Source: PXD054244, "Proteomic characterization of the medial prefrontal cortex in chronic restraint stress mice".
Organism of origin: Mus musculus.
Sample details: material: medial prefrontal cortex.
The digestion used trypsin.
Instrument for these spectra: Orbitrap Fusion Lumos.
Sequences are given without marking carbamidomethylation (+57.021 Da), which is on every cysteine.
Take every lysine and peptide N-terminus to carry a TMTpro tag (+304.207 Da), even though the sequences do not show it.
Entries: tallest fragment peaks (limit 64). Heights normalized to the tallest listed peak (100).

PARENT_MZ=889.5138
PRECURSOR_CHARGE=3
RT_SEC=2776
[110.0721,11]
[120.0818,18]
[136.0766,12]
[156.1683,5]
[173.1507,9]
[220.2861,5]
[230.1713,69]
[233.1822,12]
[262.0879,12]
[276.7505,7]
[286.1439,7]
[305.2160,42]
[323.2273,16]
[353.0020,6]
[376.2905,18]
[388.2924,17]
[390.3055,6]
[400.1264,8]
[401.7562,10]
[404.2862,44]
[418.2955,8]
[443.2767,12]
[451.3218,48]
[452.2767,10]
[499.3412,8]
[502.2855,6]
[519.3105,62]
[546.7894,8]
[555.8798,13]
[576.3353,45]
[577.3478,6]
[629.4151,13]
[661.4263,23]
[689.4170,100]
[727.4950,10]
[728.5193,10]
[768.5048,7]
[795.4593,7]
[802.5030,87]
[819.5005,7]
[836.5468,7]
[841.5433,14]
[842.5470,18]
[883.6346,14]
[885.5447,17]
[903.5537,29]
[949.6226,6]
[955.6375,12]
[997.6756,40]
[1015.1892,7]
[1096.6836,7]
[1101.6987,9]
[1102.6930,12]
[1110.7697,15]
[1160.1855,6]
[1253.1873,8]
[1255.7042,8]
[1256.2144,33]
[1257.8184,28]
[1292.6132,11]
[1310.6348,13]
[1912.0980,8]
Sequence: VDGLLTCCSVFINKK
Reliability: 99%
Modifications: only the fixed ones | Formula: C100[13C]21H203N23[15N]6O32S2 | Error: +2.9 ppm | Bond coverage: 12 of 14 | Taxon: Mus musculus | Measured neutral mass: 2665.520 Da | Order not shown by the fragments: C7-S9
Peak labels:
- b4, 689.4170
- b5, 802.5030
- b2, 519.3105
- y1, 451.3218
- b3, 576.3353
- b1, 404.2862
- cleaved tag, 305.2160
- y3, 997.6756
- b6, 903.5537
- y5, 1257.8184
- a4, 661.4263
- a1, 376.2905
- imm(F), 120.0818
- b6-H2O, 885.5447
- y4, 1110.7697
- y2, 883.6346
- y4(2+), 555.8798
- y5(2+), 629.4151
- b9, 1310.6348
- int TC, 262.0879
- b9-H2O, 1292.6132
- y3(2+), 499.3412